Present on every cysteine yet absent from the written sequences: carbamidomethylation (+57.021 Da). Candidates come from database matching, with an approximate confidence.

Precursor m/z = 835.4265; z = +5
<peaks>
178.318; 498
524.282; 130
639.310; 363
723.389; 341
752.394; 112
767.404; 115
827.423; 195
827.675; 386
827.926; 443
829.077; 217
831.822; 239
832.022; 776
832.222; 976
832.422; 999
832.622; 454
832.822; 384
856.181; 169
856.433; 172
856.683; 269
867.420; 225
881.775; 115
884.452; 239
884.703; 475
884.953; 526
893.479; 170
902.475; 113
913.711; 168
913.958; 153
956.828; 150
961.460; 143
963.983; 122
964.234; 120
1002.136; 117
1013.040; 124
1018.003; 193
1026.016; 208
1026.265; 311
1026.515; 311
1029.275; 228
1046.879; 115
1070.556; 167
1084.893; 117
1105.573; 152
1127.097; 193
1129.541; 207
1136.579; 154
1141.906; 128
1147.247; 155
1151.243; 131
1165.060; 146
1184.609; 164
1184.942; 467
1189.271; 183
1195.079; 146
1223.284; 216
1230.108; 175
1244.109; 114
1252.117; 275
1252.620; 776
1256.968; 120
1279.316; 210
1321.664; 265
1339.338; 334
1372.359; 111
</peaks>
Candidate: GHQAAQLDPLGLWQRPAPADLSINHYGLTNADLDTTFR, probable, 90%
Calculated mass: 4172.0828 Da; Precursor error: +3.2 ppm; Bonds covered: 14 of 37; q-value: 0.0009
Labelled peaks:
<peaks>
178.318; 498 <n/a>
524.282; 130 <y4>
639.310; 363 <y5>
723.389; 341 <c7>
752.394; 112 <y6>
767.404; 115 <n/a>
827.423; 195 <n/a>
827.675; 386 <n/a>
827.926; 443 <b15-NH3++>
829.077; 217 <n/a>
831.822; 239 <precursor-H2O^5>
832.022; 776 <precursor-NH3^5>
832.222; 976 <precursor-NH3^5 isotope>
832.422; 999 <precursor-NH3^5 2nd isotope>
832.622; 454 <precursor-NH3^5 3rd isotope>
832.822; 384 <n/a>
856.181; 169 <n/a>
856.433; 172 <n/a>
856.683; 269 <n/a>
867.420; 225 <y7>
881.775; 115 <n/a>
884.452; 239 <n/a>
884.703; 475 <n/a>
884.953; 526 <n/a>
893.479; 170 <c16++>
902.475; 113 <n/a>
913.711; 168 <n/a>
913.958; 153 <n/a>
956.828; 150 <n/a>
961.460; 143 <z17++>
963.983; 122 <n/a>
964.234; 120 <n/a>
1002.136; 117 <n/a>
1013.040; 124 <c19++>
1018.003; 193 <z18++>
1026.016; 208 <y18++>
1026.265; 311 <n/a>
1026.515; 311 <y18++ isotope>
1029.275; 228 <n/a>
1046.879; 115 <c29+++>
1070.556; 167 <c20++>
1084.893; 117 <c30+++>
1105.573; 152 <c11>
1127.097; 193 <c21++>
1129.541; 207 <n/a>
1136.579; 154 <n/a>
1141.906; 128 <n/a>
1147.247; 155 <n/a>
1151.243; 131 <z31+++>
1165.060; 146 <n/a>
1184.609; 164 <c33+++>
1184.942; 467 <c33+++ isotope>
1189.271; 183 <n/a>
1195.079; 146 <z22++>
1223.284; 216 <n/a>
1230.108; 175 <n/a>
1244.109; 114 <n/a>
1252.117; 275 <n/a>
1252.620; 776 <n/a>
1256.968; 120 <n/a>
1279.316; 210 <n/a>
1321.664; 265 <z24++>
1339.338; 334 <c37+++>
1372.359; 111 <n/a>
</peaks>

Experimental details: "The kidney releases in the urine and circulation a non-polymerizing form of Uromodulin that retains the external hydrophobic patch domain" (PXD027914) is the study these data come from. Conditions of this sample: organism: Homo sapiens; method: Orbitrap Fusion Lumos, trypsin digest, EThcD. Protease for the digest: trypsin. Fragmented using EThcD.